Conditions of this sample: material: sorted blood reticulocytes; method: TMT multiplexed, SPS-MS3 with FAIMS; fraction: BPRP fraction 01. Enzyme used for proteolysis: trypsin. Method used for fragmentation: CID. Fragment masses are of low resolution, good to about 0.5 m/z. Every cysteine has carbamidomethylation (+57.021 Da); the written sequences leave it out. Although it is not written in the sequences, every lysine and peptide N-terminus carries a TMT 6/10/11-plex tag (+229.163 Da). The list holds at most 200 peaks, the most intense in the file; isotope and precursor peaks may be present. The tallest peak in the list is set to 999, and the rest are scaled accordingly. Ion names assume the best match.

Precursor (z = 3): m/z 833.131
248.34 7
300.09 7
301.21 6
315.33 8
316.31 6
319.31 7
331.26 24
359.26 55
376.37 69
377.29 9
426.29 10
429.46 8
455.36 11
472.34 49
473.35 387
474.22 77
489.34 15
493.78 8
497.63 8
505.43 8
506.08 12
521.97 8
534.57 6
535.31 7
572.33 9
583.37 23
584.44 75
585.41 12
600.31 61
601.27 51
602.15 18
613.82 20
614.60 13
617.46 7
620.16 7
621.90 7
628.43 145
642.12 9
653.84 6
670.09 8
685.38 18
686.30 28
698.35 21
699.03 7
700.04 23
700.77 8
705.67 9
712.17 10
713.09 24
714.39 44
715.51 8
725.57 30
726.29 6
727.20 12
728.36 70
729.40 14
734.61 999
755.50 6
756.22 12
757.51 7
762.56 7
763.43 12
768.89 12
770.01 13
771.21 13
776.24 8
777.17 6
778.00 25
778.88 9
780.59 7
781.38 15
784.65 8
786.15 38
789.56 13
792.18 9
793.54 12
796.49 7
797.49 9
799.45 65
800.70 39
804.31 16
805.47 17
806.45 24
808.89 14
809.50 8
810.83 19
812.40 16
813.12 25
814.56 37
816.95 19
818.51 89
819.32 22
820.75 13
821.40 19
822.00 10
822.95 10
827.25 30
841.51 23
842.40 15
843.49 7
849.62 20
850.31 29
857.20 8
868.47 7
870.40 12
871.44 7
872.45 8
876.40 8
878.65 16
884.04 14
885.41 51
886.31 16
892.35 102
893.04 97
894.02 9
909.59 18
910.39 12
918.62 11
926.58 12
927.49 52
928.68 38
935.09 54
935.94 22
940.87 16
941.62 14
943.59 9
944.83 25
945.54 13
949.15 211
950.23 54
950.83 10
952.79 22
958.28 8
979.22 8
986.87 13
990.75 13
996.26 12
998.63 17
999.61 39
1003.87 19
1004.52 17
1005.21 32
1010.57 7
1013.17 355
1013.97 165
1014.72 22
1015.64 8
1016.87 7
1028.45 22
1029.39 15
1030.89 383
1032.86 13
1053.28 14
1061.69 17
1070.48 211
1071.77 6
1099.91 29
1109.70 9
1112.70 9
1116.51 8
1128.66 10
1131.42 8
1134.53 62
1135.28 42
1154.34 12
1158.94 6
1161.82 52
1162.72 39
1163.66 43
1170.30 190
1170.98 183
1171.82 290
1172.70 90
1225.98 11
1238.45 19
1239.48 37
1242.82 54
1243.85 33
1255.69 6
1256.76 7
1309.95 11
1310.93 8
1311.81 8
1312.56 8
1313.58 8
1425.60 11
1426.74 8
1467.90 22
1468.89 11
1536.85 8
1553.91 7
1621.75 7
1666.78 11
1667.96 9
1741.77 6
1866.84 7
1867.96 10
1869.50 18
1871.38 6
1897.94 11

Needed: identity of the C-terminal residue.
K, that is, lysine.

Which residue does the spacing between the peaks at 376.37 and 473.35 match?
Measured gap 96.98 versus residue mass 97.05: a match to proline (P).

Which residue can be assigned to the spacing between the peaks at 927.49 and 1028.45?
gap=100.96; residue=threonine (T); residue mass=101.05

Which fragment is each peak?
* 734.61 = b11^2
* 473.35 = y2
* 1030.89 = y7
* 1013.17 = b16^2
* 949.15 = b15^2
* 1070.48 = y17^2
* 628.43 = b9^2
* 892.35 = b14^2
* 474.22 = y2 M+1
* 584.44 = y3-NH3
* 728.36 = b4
* 376.37 = y1
* 799.45 = b5
* 600.31 = b3
* 1242.82 = y9
* 927.49 = b6
* 885.41 = y14^2
* 472.34 = b2
* 714.39 = y4
* 928.68 = b6 M+1
* 786.15 = y12^2
* 1243.85 = y9 M+1
* 725.57 = b11-H2O^2
* 827.25 = prec-H2O^3
* 850.31 = y13^2
* 778.00 = b12^2
* 331.26 = a1
* 700.04 = y10^2
* 1467.90 = b11
* 1028.45 = b7
* 1029.39 = b7 M+1
* 729.40 = b4 M+1
* 585.41 = y3-NH3 M+1
* 1468.89 = b11 M+1
* 377.29 = y1 M+1
* 715.51 = y4 M+1

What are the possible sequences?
{"ELQQAQTARPDSTQIQPK": "99%"}

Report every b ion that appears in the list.
b2, b3, b4, b5, b6, b7, b9, b11, b12, b14, b15 and b16.

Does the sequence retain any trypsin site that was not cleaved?
There are none.

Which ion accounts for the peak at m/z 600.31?
The peak at m/z 600.31 is assigned to b3, which represents the first 3 residues (ELQ), charge 1+.